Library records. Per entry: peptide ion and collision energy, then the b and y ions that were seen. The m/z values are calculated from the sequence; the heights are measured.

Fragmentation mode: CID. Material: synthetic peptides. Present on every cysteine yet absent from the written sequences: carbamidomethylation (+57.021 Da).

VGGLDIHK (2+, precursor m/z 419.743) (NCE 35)
147.113 98 y1
157.097 131 b2
214.119 82 b3
284.172 49 y2
327.203 49 b4
341.698 557 y6++
370.208 999 y7++
397.256 180 y3
442.230 115 b5
512.283 279 y4
555.314 16 b6
625.367 49 y5
682.388 360 y6
692.373 246 b7
739.410 557 y7

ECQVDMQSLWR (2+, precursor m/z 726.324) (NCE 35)
290.081 50 b2
361.198 490 y2
418.139 50 b3
474.282 180 y3
517.208 80 b4
517.758 20 y8++
561.314 689 y4
581.787 80 y9++
632.234 60 b5
661.803 30 y10++
689.373 450 y5
763.275 70 b6
820.413 340 y6
891.333 100 b7
935.440 999 y7
978.366 40 b8
1034.509 280 y8
1091.450 80 b9
1162.567 160 y9
1277.529 70 b10

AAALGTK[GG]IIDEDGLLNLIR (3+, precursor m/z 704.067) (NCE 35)
214.119 70 b3
258.169 10 y4++
288.203 120 y2
314.711 30 y5++
327.203 190 b4
371.253 30 y6++
384.224 80 b5
399.763 20 y7++
401.287 150 y3
420.751 30 b8++
457.277 180 y8++
477.293 50 b9++
485.272 80 b6
515.330 619 y4
521.798 130 y9++
534.806 150 b10++
579.312 480 y10++
599.327 200 b11++
628.414 959 y5
635.854 330 y11++
656.841 400 b12++
685.352 480 b13++
692.396 629 y12++
727.410 260 b7
741.498 480 y6
798.520 280 y7
813.465 420 y13++
840.494 340 b8
855.457 200 b16++
863.989 290 y14++
892.499 999 y15++
911.999 110 b17++
913.547 480 y8
949.041 270 y16++
953.578 340 b9
968.541 190 b18++
984.560 559 y17++
1020.078 20 y18++
1042.589 120 y9
1068.605 110 b10
1157.616 180 y10
1197.647 70 b11
1270.700 30 y11
1369.696 20 b13

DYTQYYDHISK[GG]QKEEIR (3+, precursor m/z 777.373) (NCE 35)
279.098 70 b2
288.203 200 y2
380.145 70 b3
401.725 10 y6++
417.246 30 y3
508.204 30 b4
522.793 30 y7++
546.288 90 y4
566.309 150 y8++
600.254 50 b9++
622.852 90 y9++
643.770 20 b10++
671.267 80 b5
674.383 90 y5
691.381 180 y10++
748.894 240 y11++
764.839 20 b11++
802.442 40 y6
828.868 30 b12++
830.426 659 y12++
834.330 20 b6
892.916 60 b13++
911.958 999 y13++
949.357 30 b7
957.437 40 b14++
975.987 320 y14++
1021.958 509 b15++
1026.511 519 y15++
1044.580 20 y7
1078.500 40 b16++
1086.416 20 b8
1131.612 30 y8
1199.500 30 b9
1286.532 10 b10
1381.755 10 y10

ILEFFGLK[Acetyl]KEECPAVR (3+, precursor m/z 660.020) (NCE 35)
227.175 60 b2
301.658 10 y5++
356.218 30 b3
442.277 120 y4
494.748 90 y8++
503.286 30 b4
559.834 20 b9++
579.800 90 y9++
602.308 130 y5
624.355 90 b10++
636.342 50 y10++
650.355 100 b5
688.877 130 b11++
707.376 10 b6
731.350 70 y6
738.387 190 y12++
768.892 100 b12++
811.922 270 y13++
820.460 30 b7
860.393 60 y7
876.443 999 y14++
902.471 30 b15++
932.985 110 y15++
988.488 10 y8
990.566 50 b8

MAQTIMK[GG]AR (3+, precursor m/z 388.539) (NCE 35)
175.119 180 y1
203.085 120 b2
244.651 90 y3++
246.156 240 y2
310.171 559 y4++
331.143 70 b3
366.713 100 y5++
417.237 70 y6++
432.191 200 b4
459.730 60 b7++
481.266 320 y7++
488.294 440 y3
495.249 20 b8++
516.785 999 y8++
545.275 400 b5
619.334 569 y4
676.316 40 b6
732.419 20 y5
833.466 30 y6

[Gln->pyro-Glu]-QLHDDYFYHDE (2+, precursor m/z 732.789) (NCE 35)
225.123 10 b2
263.087 80 y2
362.182 220 b3
400.146 320 y3
451.688 10 b7++
477.209 210 b4
494.688 10 y7++
533.219 20 b8++
552.201 20 y8++
563.210 300 y4
592.236 549 b5
601.749 320 b9++
620.731 440 y9++
659.262 999 b10++
677.273 90 y10++
710.278 390 y5
755.299 330 b6
873.341 240 y6
902.368 440 b7
988.368 180 y7
1065.431 420 b8
1103.395 360 y8
1202.490 90 b9

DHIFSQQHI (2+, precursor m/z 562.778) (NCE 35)
253.093 758 b2
269.161 97 y2
366.177 709 b3
380.193 48 y6++
397.219 48 y3
428.701 32 b7++
497.230 660 b8++
505.264 451 y8++
513.246 193 b4
525.278 64 y4
600.278 48 b5
612.310 306 y5
728.336 32 b6
759.378 999 y6
856.395 129 b7
872.462 596 y7
993.454 16 b8

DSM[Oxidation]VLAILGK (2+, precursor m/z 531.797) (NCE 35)
203.066 50 b2
204.134 300 y2
317.218 659 y3
350.102 390 b3
357.250 10 y7++
430.302 979 y4
449.170 400 b4
474.283 330 y9++
501.340 769 y5
562.254 330 b5
614.424 999 y6
633.291 390 b6
713.492 779 y7
746.375 460 b7
859.459 420 b8
860.527 410 y8
916.481 70 b9

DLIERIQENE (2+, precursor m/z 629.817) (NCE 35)
229.118 120 b2
262.103 170 y2
314.177 20 b5++
342.202 150 b3
391.146 210 y3
394.698 10 y6++
434.748 30 b7++
459.220 30 y7++
471.245 100 b4
499.269 180 b8++
515.762 310 y8++
519.205 260 y4
556.291 470 b9++
572.304 160 y9++
740.430 549 b6
788.390 170 y6
868.489 999 b7
917.432 280 y7
997.531 539 b8
1030.516 110 y8
1111.574 160 b9